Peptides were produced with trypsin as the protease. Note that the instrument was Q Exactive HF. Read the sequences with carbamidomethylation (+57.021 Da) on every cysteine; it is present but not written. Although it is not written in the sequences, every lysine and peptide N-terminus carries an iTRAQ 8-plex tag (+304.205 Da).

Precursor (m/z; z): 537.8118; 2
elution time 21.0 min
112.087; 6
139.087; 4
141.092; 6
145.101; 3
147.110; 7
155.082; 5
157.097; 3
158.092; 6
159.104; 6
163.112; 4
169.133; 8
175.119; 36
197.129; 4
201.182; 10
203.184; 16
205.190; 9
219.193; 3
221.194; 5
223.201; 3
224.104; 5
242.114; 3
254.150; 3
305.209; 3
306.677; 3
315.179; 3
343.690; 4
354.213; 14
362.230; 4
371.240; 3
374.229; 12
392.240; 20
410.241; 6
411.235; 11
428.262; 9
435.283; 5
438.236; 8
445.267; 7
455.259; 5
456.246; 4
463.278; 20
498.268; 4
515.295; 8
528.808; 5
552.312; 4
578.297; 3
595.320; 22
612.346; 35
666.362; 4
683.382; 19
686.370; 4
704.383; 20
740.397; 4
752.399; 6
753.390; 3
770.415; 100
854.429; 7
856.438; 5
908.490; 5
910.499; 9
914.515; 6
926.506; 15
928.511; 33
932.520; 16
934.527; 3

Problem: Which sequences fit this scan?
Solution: SAPSGPVR
Confidence: very high, 99%

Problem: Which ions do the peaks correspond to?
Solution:
y1: 175.119
y6: 612.346
y6-NH3: 595.320
b1: 392.240
b5: 704.383
b2: 463.278
y7: 683.382
y3-NH3: 354.213
y4-NH3: 411.235
y4: 428.262
y5: 515.295
int PV-CO: 169.133
int PSGPV: 438.236
b2-H2O: 445.267
y1-NH3: 158.092
imm R-NH3: 112.087
a2: 435.283
int PSG-H2O: 224.104
parent-H2O++: 528.808
int GP: 155.082
b5-H2O: 686.370
int PV: 197.129
y7-NH3: 666.362
y5-NH3: 498.268
int PSG: 242.114
y3: 371.240
int GPV: 254.150
y6++: 306.677

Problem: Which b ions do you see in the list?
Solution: b1, b2 and b5.